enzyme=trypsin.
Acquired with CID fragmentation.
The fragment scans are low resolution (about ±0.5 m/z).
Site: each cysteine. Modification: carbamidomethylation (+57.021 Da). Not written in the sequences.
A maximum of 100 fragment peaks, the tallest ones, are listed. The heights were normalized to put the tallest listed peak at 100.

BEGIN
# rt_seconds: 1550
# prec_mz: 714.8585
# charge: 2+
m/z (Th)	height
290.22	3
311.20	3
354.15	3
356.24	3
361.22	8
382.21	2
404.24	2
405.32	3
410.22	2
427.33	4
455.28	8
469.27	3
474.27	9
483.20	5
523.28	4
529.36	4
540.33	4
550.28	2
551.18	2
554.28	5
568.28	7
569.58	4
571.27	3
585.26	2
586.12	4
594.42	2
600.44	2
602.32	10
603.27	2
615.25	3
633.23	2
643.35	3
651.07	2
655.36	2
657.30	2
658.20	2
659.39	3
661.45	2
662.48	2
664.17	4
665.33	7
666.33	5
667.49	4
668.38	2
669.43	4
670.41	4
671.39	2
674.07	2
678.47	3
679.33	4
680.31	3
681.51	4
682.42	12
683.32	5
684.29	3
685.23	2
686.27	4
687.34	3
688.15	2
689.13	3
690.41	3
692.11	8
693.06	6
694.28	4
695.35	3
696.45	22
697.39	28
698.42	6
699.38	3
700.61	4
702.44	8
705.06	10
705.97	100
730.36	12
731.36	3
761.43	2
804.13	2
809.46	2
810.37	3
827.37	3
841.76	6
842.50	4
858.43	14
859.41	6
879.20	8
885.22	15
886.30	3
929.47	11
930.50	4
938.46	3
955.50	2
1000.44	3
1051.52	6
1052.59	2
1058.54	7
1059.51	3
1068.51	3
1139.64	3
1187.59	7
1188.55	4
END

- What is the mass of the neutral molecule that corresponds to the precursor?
  1427.702 Da, the result of (m/z minus 1.00728) times 2.

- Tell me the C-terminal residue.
  Arginine (R).

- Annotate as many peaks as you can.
  y2 +DR	290.22
y3 +A	361.22
y4 +L	474.27
y5 +Q	602.32
y6 +Q	730.36
y7 +Q	858.43
y8 +A	929.47
y9 +E	1058.54
y10 +E	1187.59
b5	571.27
b7 +QQ	827.37
b8 +Q	955.50
b9 +L	1068.51
b10 +A	1139.64
b3-NH3	354.15
b4-NH3	483.20
b5-NH3	554.28
b6-NH3	682.42
b7-H2O	809.46
b7-NH3	810.37
b8-NH3	938.46
b9-NH3	1051.52
prec-H2O++	705.97
y5 M+1	603.27
b6-NH3 M+1	683.32
y6 M+1	731.36
y7 M+1	859.41
y8 M+1	930.50
b9-NH3 M+1	1052.59
y9 M+1	1059.51
y10 M+1	1188.55

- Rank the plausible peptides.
  QLEEAQQQLADR
Confidence in the match: 0.99
Also possible: none

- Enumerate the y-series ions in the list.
  y2, y3, y4, y5, y6, y7, y8, y9 and y10.

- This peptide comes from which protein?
  CBM20 domain-containing protein (CHLRE_11g467712v5, A0A2K3D7T6), residues 1115 to 1126.

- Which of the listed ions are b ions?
  b5, b7, b8, b9 and b10.

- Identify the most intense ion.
  The m/z 705.97 peak is prec-H2O++, meaning the whole peptide after loss of water.